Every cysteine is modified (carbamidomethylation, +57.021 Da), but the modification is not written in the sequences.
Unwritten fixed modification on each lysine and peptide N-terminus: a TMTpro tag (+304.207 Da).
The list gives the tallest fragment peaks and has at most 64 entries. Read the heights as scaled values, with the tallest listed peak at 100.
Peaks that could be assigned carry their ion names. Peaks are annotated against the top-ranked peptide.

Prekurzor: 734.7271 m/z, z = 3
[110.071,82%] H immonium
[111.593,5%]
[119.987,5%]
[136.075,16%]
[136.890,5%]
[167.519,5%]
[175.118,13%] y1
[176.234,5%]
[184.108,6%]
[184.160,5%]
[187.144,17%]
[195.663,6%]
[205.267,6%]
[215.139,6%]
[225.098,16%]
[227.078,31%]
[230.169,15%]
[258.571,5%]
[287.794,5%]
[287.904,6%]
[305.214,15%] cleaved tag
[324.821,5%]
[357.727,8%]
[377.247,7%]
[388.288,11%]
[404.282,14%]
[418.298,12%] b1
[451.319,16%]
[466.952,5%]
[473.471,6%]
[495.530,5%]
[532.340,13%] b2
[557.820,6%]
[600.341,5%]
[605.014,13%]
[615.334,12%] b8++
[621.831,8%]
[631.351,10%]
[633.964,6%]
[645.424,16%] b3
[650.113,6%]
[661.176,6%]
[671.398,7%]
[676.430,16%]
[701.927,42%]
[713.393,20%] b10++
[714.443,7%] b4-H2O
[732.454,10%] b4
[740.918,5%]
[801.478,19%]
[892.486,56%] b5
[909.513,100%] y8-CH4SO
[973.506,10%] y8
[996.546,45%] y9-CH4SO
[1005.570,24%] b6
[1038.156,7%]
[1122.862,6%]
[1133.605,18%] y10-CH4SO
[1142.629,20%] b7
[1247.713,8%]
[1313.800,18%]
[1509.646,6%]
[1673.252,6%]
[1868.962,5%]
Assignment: LNLSCIHSPVVNELM[+15.9949]R
Certainty: 99%
Modifications: oxidation on M15
Molecular formula: C88[13C]7H161N25[15N]2O28S2
Theoretical neutral mass: 2201.1621 Da
Precursor mass error: -1.2 ppm
Intensity explained: 51%
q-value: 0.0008
Protein's organism: Rattus norvegicus
Order taken from the database: P9-V10, V11-M15

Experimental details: Organism(s): Rattus norvegicus. Recorded for this sample: material: primary neurons. The protein sample was treated with trypsin for digestion. Tandem mass spectra were obtained on Orbitrap Exploris 480. Note that fragments of known charge are reported as if singly charged.